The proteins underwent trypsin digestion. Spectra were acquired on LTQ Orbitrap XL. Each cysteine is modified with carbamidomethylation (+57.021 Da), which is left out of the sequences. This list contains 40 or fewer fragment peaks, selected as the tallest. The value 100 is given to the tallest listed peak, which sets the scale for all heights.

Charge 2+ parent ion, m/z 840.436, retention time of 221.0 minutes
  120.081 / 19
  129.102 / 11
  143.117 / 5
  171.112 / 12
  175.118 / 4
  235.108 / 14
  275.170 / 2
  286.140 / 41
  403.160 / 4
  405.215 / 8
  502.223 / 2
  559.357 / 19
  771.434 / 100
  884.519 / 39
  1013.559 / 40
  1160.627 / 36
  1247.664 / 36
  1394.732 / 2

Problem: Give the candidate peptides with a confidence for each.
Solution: {"VADFSFELPDSLIAR": "firm"}

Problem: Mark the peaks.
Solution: [(175.118, "y1"), (559.357, "y5"), (771.434, "y7"), (884.519, "y8"), (1013.559, "y9"), (1160.627, "y10"), (1247.664, "y11"), (1394.732, "y12"), (171.112, "b2"), (286.140, "b3"), (502.223, "b5-H2O"), (143.117, "a2"), (235.108, "int(FS)"), (120.081, "F immonium")]

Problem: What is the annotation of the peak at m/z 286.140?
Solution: At m/z 286.140: b3, corresponding to the first 3 residues (VAD), charge 1+.

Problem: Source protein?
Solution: S-adenosylmethionine:tRNA ribosyltransferase-isomerase (queA, Q88PL8), residues 3 to 17.

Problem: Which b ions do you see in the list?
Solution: b2 and b3.